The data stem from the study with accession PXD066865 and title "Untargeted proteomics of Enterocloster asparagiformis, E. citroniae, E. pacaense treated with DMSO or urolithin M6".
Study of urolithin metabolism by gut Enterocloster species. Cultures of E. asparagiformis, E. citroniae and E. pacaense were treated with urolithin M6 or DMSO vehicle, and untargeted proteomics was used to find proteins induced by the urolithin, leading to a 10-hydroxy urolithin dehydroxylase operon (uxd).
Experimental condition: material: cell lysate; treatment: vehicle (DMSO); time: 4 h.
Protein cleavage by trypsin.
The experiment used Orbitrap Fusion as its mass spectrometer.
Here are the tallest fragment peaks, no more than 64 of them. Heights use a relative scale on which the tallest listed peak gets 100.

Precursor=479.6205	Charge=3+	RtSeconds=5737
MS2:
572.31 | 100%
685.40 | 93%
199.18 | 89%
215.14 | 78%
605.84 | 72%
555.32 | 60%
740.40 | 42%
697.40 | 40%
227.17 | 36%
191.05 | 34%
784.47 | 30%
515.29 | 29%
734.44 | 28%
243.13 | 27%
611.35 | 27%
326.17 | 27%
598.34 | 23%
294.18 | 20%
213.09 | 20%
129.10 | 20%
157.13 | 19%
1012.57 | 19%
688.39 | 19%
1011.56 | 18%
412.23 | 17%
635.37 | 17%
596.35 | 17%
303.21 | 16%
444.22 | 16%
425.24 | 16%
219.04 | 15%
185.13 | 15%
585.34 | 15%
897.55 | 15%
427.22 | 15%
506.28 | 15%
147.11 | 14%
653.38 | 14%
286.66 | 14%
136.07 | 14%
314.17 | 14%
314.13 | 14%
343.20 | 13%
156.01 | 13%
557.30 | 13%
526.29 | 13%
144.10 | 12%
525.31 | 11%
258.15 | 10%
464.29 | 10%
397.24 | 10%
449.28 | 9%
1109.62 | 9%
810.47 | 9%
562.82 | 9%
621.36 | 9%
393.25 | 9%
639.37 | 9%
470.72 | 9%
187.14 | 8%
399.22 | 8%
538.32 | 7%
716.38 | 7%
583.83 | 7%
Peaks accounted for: {"147.11": "y1 +K", "303.21": "y2 +R", "515.29": "y4 +PD", "258.15": "y4^2+", "572.31": "y5 +G", "286.66": "y5^2+", "685.40": "y6 +L", "343.20": "y6^2+", "784.47": "y7 +V", "897.55": "y8 +L", "449.28": "y8^2+", "1012.57": "y9 +D", "1109.62": "y10 +P", "555.32": "y10^2+", "605.84": "y11^2+ +T", "227.17": "b2 +LL", "653.38": "b6", "129.10": "y1-H2O", "635.37": "b6-H2O", "734.44": "b7-H2O", "199.18": "a2", "187.14": "int LT-CO", "213.09": "int PD", "215.14": "int LT", "314.13": "int TPD", "326.17": "int PDL", "425.24": "int PDLV", "427.22": "int LTPD", "538.32": "int PDLVL"}
Candidate peptides: {"LLTPDLVLGPDRK": "99%"}
Molecular formula: C65H113N17O19 | Mass error: -0.1 ppm | Bond coverage: 10 of 12